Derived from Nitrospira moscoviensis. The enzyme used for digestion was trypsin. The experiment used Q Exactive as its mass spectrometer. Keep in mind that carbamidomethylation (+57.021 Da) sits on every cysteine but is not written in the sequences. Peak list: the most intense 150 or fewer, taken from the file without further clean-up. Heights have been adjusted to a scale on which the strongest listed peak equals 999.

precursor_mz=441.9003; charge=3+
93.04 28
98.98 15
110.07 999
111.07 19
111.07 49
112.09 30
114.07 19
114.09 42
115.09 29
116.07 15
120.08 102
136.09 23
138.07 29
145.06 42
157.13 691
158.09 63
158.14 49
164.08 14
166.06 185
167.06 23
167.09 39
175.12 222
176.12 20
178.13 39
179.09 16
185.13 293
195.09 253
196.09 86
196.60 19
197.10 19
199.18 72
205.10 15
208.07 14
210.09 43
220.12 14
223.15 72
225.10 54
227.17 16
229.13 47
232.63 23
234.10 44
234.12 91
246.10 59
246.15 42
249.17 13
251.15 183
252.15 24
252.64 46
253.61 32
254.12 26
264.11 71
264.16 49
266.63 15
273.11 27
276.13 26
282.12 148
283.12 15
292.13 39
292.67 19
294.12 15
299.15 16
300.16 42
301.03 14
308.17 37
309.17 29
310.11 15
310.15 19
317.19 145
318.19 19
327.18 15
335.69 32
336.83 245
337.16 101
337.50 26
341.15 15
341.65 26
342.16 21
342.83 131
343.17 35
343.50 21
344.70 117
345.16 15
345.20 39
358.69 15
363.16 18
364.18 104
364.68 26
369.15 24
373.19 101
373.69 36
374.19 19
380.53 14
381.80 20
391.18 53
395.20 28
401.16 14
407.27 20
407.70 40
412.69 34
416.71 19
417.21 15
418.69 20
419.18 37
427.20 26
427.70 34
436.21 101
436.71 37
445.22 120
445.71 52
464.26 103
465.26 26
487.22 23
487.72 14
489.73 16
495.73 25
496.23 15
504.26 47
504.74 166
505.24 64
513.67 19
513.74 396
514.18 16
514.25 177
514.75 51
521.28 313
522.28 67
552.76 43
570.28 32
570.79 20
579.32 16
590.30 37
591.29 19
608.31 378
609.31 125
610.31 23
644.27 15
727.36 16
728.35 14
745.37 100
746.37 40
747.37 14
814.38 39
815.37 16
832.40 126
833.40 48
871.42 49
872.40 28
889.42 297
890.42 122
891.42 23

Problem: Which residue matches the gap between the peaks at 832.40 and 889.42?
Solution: A residue mass of 57.02, that of glycine (G), matches the observed gap of 57.02.

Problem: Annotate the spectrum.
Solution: y1 +R 175.12; y2 +A 246.15; y3 +A 317.19; y4 +F 464.26; y4++ 232.63; y5 +G 521.28; y6 +S 608.31; y7 +H 745.37; y7++ 373.19; y8 +S 832.40; y8++ 416.71; y9 +G 889.42; y9++ 445.22; y10++ +H 513.74; y10+++ 342.83; y11++ +I 570.28; y11+++ 380.53; b2 +AL 185.13; b6 579.32; b7++ +H 358.69; b10++ +SGF 504.26; y1-NH3 158.09; y2-NH3 229.13; y3-NH3 300.16; y6-H2O 590.30; y7-H2O 727.36; y7-NH3 728.35; y7-H2O++ 364.18; y8-H2O 814.38; y8-NH3 815.37; y8-H2O++ 407.70; y9-H2O 871.42; y9-NH3 872.40; y9-H2O++ 436.21; y10-H2O++ 504.74; a2 157.13; int. GS 145.06; int. HG-CO 167.09; int. HG 195.09; int. SH-CO 197.10; int. LI-CO 199.18; int. GF 205.10; int. IH-CO 223.15; int. SH 225.10; int. LI 227.17; int. IH 251.15; int. HGS-H2O 264.11; int. GFA 276.13; int. HGS 282.12; int. SGF 292.13; int. IHG 308.17; int. SGFA 363.16; int. GSHS 369.15; int. IHGS 395.20; immonium H 110.07; immonium R-NH3 112.09; immonium F 120.08; immonium H iso1 111.07; a2 iso1 158.14; y1 iso1 176.12; int. IH iso1 252.15; int. HGS iso1 283.12; y3 iso1 318.19; y10+++ iso1 343.17; y10+++ iso2 343.50; y7-H2O++ iso1 364.68; y7++ iso1 373.69; y7++ iso2 374.19; y8++ iso1 417.21; y9-H2O++ iso1 436.71; y9++ iso1 445.71; y4 iso1 465.26; y10-H2O++ iso1 505.24; y10++ iso1 514.25; y10++ iso2 514.75; y5 iso1 522.28; y11++ iso1 570.79; y6 iso1 609.31; y6 iso2 610.31; y8 iso1 833.40; y9 iso1 890.42; y9 iso2 891.42

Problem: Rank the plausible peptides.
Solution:
1) ALIHGSHSGFAAR - 0.99